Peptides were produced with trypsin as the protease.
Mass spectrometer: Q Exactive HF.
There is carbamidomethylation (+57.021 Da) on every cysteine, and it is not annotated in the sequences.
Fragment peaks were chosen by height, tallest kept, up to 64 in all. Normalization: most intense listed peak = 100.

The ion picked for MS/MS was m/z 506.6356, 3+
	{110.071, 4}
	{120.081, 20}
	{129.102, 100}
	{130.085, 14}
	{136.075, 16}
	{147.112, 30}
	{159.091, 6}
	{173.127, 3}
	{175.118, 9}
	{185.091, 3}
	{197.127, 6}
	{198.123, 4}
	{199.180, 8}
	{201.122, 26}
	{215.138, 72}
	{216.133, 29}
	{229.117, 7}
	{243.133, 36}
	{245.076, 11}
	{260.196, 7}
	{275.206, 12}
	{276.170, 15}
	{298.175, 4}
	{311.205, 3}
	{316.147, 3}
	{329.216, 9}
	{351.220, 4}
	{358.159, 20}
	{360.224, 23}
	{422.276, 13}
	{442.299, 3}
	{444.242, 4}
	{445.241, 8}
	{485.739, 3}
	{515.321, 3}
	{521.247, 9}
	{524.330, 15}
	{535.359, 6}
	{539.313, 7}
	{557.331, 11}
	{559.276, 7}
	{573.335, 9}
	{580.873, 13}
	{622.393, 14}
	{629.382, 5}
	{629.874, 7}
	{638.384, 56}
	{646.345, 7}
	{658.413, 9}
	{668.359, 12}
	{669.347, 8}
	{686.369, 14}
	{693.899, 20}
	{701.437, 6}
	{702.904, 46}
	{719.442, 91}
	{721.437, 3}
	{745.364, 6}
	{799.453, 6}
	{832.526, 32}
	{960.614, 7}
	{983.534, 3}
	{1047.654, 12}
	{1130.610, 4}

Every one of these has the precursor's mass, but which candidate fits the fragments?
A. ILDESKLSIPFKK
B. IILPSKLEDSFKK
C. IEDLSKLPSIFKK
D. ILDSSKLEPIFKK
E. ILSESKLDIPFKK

Best fit: C
Matched b and y ion counts: 12 for A, 4 for B, 19 for C, 6 for D and 4 for E.

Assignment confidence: 99%
Annotation: 120.081 imm(F), 129.102 y1-H2O, 130.085 y1-NH3, 147.112 y1, 173.127 int(LS-CO), 185.091 int(PS), 198.123 int(SK-H2O), 201.122 int(LS), 215.138 a2, 216.133 int(SK), 229.117 int(DL), 243.133 b2, 245.076 int(ED), 275.206 y2, 276.170 int(FK), 298.175 int(LPS), 311.205 int(LSK-H2O), 316.147 int(DLS), 329.216 int(LSK), 351.220 y6-H2O++, 358.159 b3, 360.224 y6++, 422.276 y3, 442.299 int(LSKL), 444.242 int(DLSK), 445.241 int(PSIF), 515.321 y9-H2O++, 524.330 y9++, 535.359 y4, 573.335 int(PSIFK), 580.873 y10++, 622.393 y5, 629.382 y11-H2O++, 629.874 y11-NH3++, 638.384 y11++, 668.359 b6-H2O, 669.347 b6-NH3, 686.369 b6, 693.899 y12-H2O++, 701.437 y6-H2O, 702.904 y12++, 719.442 y6, 799.453 b7, 832.526 y7, 960.614 y8, 983.534 b9, 1047.654 y9